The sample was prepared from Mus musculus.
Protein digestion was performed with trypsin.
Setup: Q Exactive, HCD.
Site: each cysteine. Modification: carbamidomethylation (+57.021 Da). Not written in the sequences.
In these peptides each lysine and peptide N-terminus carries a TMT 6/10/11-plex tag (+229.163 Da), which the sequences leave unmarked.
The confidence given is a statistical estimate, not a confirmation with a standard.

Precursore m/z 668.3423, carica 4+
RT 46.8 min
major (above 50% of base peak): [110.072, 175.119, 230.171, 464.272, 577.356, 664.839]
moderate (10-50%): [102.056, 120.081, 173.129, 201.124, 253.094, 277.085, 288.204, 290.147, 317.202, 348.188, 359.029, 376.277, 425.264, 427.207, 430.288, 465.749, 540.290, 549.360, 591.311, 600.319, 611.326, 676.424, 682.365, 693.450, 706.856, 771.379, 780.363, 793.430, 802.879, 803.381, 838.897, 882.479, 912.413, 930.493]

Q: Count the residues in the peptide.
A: 22 residues in total.

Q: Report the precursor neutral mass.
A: In daltons, 2669.340, from (m/z − 1.00728) × 4.

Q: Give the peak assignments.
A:
ion	m/z
b3	577.36
y1	175.12
imm H	110.07
intact tag	230.17
b10^2	664.84
b5	793.43
y6	682.37
b6	930.49
y8	882.48
y4	540.29
y5	611.33
b12^2 isotope	803.38
b12^2	802.88
y3	427.21
b9-H2O^2	591.31
internal-IS-CO	173.13
imm E	102.06
b9^2	600.32
imm F	120.08
b6^2	465.75
a3	549.36
internal-IS	201.12
internal-DH	253.09
internal-EM[+15.9949]	277.09
b2	430.29
y2	290.15

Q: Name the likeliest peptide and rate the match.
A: LSFTDHPTAEM[+15.9949]EAISLAALHDR
Confidence in the match: 99%
Runners-up: nothing close